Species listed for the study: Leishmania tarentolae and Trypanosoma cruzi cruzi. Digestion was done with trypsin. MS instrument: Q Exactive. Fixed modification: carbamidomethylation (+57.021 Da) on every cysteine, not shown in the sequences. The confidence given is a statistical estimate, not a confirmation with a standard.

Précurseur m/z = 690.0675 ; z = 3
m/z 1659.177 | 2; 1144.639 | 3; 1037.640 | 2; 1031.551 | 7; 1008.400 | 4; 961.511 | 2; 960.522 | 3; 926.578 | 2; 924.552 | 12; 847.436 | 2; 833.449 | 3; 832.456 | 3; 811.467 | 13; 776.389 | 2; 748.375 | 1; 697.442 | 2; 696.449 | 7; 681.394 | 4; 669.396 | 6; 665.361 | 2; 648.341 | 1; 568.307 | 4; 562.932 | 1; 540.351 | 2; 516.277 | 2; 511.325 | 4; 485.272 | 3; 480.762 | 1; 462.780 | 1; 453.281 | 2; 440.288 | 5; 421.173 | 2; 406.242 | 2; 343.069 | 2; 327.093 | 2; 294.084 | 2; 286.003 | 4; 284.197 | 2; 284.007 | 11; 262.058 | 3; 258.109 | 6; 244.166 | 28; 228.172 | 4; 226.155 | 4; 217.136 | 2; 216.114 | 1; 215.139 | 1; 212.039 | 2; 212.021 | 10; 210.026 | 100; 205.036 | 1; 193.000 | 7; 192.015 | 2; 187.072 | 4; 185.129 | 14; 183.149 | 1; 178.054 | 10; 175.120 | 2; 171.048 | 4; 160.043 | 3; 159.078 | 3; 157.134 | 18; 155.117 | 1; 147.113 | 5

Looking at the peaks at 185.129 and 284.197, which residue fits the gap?
It works out to 99.068, which fits valine (V) (residue mass 99.068).

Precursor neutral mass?
Applying (m/z − 1.00728) × 3 yields 2067.181 Da.

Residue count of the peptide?
The peptide has 19 residues.

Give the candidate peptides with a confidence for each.
AIVKQEYQAILDGKAPVPK
Match confidence: confident, 99%
Not ruled out: n/a

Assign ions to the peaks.
147.113: y(1)
157.134: a(2)
185.129: b(2)
226.155: y(2)-H2O
244.166: y(2)
284.197: b(3)
406.242: y(8)++
421.173: QEY internal
440.288: y(4)
462.780: y(9)++
480.762: b(8)++
485.272: VKQE internal
511.325: y(5)
516.277: b(9)++
540.351: b(5)
669.396: b(6)
696.449: y(7)
811.467: y(8)
832.456: b(7)
924.552: y(9)
960.522: b(8)
1031.551: b(9)
1037.640: y(10)
1144.639: b(10)

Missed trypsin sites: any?
n = 2; after K4 and K14.

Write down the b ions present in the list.
b2, b3, b5, b6, b7, b8, b9 and b10.

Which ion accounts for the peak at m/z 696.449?
The m/z 696.449 peak is y(7), meaning the last 7 residues (GKAPVPK), charge 1+.

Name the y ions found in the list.
y1, y2, y4, y5, y7, y8, y9 and y10.